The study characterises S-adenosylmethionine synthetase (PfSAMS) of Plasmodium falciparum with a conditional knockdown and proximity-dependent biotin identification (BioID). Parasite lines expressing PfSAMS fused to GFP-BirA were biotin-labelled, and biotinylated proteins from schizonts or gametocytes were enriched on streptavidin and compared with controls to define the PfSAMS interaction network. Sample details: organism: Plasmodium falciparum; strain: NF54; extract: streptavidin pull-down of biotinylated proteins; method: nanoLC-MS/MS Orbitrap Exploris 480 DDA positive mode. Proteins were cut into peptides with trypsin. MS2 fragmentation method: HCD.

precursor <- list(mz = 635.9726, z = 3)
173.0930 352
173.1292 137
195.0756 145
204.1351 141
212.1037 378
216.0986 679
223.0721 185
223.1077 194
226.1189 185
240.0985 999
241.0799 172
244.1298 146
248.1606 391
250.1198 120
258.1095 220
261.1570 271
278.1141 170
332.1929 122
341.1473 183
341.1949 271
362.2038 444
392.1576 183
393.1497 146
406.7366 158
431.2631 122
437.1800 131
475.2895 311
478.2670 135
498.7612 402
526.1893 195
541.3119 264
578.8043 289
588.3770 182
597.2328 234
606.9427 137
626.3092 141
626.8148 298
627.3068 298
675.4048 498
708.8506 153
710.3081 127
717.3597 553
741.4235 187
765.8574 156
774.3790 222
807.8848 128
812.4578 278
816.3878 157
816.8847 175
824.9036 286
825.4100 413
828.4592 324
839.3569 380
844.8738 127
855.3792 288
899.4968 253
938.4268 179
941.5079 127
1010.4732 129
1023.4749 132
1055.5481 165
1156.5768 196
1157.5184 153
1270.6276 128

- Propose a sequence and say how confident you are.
  EQTNYNTNEHSIINTK (confident)

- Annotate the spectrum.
  b2-H2O at 240.0985, internal TN at 216.0986, y12 2+ at 717.3597, y6 at 675.4048, y3 at 362.2038, y14 2+ iso1 at 825.4100, y2 at 248.1606, y3-NH3 2+ at 173.0930, y4 at 475.2895, y11-H2O 2+ at 626.8148, y11-NH3 2+ at 627.3068, y10 2+ at 578.8043, y14 2+ at 824.9036, y7 at 812.4578, y13 2+ at 774.3790, b2 at 258.1095, b3-H2O at 341.1473, internal NYN at 392.1576, y5 at 588.3770, y14-NH3 2+ iso1 at 816.8847, b2-NH3 at 241.0799, internal NY at 278.1141, y9 at 1055.5481, y7 2+ at 406.7366, y14-NH3 2+ at 816.3878, y13-NH3 2+ at 765.8574, y12-NH3 2+ at 708.8506, y11 at 1270.6276, y8 at 941.5079, internal NY-CO at 250.1198

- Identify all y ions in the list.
  y2, y3, y4, y5, y6, y7, y8, y9, y10, y11, y12, y13 and y14.

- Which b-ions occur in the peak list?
  b2.

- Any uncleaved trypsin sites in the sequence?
  None present.

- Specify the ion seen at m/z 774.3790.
  The peak at m/z 774.3790 comes from y13 2+, that is, the last 13 residues (NYNTNEHSIINTK), charge 2+.